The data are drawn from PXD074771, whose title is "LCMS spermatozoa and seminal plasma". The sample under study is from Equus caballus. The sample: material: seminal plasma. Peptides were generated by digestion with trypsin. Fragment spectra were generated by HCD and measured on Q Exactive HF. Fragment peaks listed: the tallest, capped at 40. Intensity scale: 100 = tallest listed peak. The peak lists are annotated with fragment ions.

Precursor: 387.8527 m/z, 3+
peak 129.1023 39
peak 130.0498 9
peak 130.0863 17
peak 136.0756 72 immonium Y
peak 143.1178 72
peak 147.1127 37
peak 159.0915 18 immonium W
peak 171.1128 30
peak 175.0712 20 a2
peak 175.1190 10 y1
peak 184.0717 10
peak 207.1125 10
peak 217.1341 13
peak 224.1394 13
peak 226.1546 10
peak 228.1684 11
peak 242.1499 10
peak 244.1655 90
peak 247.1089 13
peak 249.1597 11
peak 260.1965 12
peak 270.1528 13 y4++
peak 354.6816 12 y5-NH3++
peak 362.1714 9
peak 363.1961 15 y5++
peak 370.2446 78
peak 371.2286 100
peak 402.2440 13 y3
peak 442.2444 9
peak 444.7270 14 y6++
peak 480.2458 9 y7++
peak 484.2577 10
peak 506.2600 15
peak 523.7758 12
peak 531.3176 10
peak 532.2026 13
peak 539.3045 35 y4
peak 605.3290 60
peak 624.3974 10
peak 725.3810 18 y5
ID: DSAYWHQVR
P(correct): 0.99
Close rivals: -
Modified residues: none
Elemental formula: C52H72N16O15
Theoretical neutral mass: 1160.5363 Da
Share of listed intensity explained: 25%
Bonds covered: 6 of 8
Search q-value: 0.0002
From protein: Phospholipase B-like (PLBD2, F6X085)
Protein positions: 187-195
Protein's organism: Equus caballus
Measured neutral mass: 1160.536 Da